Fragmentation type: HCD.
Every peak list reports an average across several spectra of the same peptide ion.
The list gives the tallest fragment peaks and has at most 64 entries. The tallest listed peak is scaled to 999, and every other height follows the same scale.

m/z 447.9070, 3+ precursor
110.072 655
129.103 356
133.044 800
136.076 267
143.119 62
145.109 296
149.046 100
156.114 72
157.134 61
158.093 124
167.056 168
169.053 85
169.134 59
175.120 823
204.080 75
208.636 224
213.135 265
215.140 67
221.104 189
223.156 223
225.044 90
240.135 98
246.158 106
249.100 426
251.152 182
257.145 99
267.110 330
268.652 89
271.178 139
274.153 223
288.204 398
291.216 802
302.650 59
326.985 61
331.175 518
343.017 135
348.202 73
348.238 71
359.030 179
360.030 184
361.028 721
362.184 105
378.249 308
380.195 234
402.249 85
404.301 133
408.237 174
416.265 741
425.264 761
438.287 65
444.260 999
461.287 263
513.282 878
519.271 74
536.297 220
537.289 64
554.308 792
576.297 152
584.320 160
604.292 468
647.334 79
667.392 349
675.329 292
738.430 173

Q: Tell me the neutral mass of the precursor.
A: It is 1340.699 Da, since (m/z − 1.00728) × 3 gives that value.

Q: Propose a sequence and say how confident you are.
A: [+144.1021]-EGIC[+57.0215]ALEHIR [99%]

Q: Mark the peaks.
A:
110.072 immonium H
133.044 immonium C(cam)
145.109 cleaved tag
158.093 y1-NH3
175.120 y1
213.135 y3^2
223.156 HI-CO internal
246.158 a1
249.100 EH-H2O internal
251.152 HI internal
267.110 EH internal
268.652 y4-H2O^2
271.178 y2-NH3
274.153 b1
288.204 y2
331.175 b2
362.184 LEH-H2O internal
380.195 LEH internal
408.237 y3-NH3
416.265 a3
425.264 y3
444.260 b3
536.297 y4-H2O
554.308 y4
576.297 a4
604.292 b4
647.334 a5
667.392 y5
675.329 b5
738.430 y6

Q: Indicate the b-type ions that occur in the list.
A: b1, b2, b3, b4 and b5.

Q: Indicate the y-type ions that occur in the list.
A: y1, y2, y3, y4, y5 and y6.

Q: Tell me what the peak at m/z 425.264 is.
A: mz=425.264; ion=y3; description=the last 3 residues (HIR), charge 1+